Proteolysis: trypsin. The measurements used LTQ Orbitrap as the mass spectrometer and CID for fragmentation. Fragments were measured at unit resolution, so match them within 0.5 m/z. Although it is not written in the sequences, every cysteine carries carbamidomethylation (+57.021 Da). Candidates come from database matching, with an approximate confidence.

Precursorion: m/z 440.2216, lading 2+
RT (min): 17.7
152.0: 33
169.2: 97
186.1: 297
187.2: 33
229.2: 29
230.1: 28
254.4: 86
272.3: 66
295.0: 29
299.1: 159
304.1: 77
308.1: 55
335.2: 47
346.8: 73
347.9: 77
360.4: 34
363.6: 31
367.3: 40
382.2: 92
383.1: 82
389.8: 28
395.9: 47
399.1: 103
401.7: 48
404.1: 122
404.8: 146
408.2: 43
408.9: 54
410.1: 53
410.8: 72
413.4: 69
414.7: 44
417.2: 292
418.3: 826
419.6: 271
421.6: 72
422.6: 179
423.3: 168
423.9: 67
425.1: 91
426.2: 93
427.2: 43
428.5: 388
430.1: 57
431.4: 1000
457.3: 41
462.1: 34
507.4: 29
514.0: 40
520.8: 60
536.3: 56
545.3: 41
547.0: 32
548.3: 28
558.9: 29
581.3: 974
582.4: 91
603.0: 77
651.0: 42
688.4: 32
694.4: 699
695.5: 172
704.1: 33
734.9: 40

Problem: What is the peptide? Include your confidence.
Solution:
* ANLYNER - 0.98

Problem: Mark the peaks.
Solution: y2 304.1, y3 418.3, y4 581.3, y5 694.4, y6^2 404.8, b2 186.1, b3 299.1, b2-NH3 169.2, b6-NH3 688.4, a5 548.3, prec-H2O^2 431.4, y4 M+1 582.4, y5 M+1 695.5

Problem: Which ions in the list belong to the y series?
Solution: y2, y3, y4, y5 and y6.

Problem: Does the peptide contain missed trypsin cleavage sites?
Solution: It has none.

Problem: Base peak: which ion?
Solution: Ion: prec-H2O^2. m/z: 431.4. Corresponds to the whole peptide after loss of water.

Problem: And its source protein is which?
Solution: Uncharacterized protein (Tb11.02.4300, Q385C5), residues 225 to 231.